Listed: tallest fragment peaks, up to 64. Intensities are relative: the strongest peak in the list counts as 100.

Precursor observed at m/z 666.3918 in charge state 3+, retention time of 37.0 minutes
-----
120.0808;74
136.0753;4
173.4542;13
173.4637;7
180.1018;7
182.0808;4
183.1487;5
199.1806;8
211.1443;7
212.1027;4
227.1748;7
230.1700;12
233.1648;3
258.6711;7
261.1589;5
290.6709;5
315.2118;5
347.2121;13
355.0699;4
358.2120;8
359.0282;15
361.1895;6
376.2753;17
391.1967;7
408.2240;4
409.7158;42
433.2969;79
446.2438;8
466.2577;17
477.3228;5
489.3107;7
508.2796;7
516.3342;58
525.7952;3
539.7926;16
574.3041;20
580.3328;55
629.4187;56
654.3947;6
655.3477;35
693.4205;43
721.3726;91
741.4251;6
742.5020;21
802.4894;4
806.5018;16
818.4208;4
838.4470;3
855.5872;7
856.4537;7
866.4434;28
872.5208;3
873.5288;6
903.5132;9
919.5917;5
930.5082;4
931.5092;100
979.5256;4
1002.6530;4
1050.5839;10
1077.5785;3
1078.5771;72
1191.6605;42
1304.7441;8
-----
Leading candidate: (tmt)-TDQFPLFLIIM(ox)GK(tmt)
ID confidence: 99%
Formula: C89[13C]8H155N17[15N]2O23S; Monoisotopic mass: 1996.1473 Da; Precursor mass error: +3.1 ppm; Matched intensity: 76%; Backbone bonds with an ion: 11 of 12; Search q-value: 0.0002; From protein: FAS-associated factor 1 (FAF1, Q9UNN5); Location: 445-457; Residues whose order the peaks leave open: T1-D2
Matched peaks: 120.0808 = imm(F) | 183.1487 = internal PL-CO | 199.1806 = internal LI-CO | 211.1443 = internal PL | 227.1748 = internal LI | 230.1700 = cleaved tag | 233.1648 = internal LF-CO | 258.6711 = y3-CH4SO^2+ | 261.1589 = internal LF | 290.6709 = y3^2+ | 315.2118 = y4-CH4SO^2+ | 347.2121 = y4^2+ | 358.2120 = internal FPL | 376.2753 = y1 | 433.2969 = y2 | 446.2438 = b2 | 516.3342 = y3-CH4SO | 574.3041 = b3 | 580.3328 = y3 | 629.4187 = y4-CH4SO | 693.4205 = y4 | 721.3726 = b4 | 742.5020 = y5-CH4SO | 806.5018 = y5 | 818.4208 = b5 | 855.5872 = y6-CH4SO | 903.5132 = a6 | 919.5917 = y6 | 931.5092 = b6 | 1002.6530 = y7-CH4SO | 1050.5839 = a7 | 1078.5771 = b7 | 1191.6605 = b8 | 1304.7441 = b9

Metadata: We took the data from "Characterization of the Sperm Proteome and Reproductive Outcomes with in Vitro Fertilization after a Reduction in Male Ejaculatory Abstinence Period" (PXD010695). The sample material stems from Homo sapiens. Sample conditions: material: sperm from semen; clinical group: normal. The sample was digested using trypsin. MS instrument: Orbitrap Fusion | fragmentation: HCD.